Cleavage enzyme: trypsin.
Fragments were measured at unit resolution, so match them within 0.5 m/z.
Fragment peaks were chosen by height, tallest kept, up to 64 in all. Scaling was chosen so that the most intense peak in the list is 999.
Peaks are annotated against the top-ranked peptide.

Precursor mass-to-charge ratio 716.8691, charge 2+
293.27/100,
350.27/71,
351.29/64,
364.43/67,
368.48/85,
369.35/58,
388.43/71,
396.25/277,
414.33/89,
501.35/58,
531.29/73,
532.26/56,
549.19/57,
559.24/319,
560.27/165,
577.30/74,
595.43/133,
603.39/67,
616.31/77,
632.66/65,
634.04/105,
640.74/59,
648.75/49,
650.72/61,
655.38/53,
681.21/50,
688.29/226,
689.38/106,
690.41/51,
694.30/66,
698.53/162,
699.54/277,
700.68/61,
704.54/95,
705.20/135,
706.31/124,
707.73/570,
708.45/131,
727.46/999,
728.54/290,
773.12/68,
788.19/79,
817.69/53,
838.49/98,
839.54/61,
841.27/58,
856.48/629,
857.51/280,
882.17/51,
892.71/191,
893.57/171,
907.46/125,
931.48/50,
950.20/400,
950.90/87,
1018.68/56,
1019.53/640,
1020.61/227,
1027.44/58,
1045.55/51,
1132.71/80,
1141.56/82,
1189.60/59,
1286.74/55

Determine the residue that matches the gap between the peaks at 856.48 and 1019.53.
The gap amounts to 163.05; the matching residue is tyrosine (Y) at residue mass 163.06.

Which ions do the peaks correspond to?
mz,ion
727.46,y6
1019.53,y8
856.48,y7
707.73,p-H2O++
559.24,b5-H2O
728.54,y6 isotope
857.51,y7 isotope
396.25,b4-H2O
1020.61,y8 isotope
688.29,b6-H2O
595.43,y10++
838.49,y7-H2O
414.33,b4
1141.56,b10-NH3
1132.71,y9
577.30,b5
388.43,y3
364.43,y6++
1189.60,y10
1027.44,b9-H2O
501.35,y4
549.19,a5
1045.55,b9

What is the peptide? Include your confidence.
ENGLYEPEILQK
Conf.: very strong, 99%

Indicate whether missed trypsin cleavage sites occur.
None present.

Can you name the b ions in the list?
b4, b5 and b9.

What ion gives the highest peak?
mz=727.46; ion=y6; description=the last 6 residues (PEILQK), charge 1+

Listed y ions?
y3, y4, y6, y7, y8, y9 and y10.